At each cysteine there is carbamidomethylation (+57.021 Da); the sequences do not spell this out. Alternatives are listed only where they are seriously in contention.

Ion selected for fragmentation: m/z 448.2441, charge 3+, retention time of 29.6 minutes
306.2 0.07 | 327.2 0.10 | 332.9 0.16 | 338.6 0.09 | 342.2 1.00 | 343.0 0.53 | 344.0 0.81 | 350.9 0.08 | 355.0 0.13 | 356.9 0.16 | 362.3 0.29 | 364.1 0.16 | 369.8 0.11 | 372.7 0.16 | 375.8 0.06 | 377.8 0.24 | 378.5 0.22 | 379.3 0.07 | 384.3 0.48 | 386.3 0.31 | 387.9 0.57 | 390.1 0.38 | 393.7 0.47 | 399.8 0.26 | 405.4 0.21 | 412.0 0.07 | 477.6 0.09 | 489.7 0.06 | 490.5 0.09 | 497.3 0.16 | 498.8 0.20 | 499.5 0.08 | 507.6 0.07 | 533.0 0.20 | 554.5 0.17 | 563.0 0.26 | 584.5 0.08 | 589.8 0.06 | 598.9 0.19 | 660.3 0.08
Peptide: ARRLADAKNQAE - confident
PTMs: none
Calculated mass: 1341.7113 Da
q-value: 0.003
Source protein: Protein vip1 (vip1, P87216)
Residues: 217-228
Stretches of unproven order: A1-R3, A5-D6, K8-N9, A11-E12
Fragment annotation: b6^2 = 342.2, b7^2 = 377.8, b3 = 384.3, b4 = 497.3, b9^2 = 498.8, b10^2 = 563.0, y6 = 660.3

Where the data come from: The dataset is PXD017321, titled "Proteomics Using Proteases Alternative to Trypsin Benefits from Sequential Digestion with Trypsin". Material from Schizosaccharomyces pombe OY26 was analysed. Sample conditions: strain: oy26; material: whole cell lysate; extract: in-gel digest with GluC. Digested with Glu-C. Fragmentation by CID; spectra measured on LTQ Orbitrap Elite. Fragment masses are of low resolution, good to about 0.5 m/z.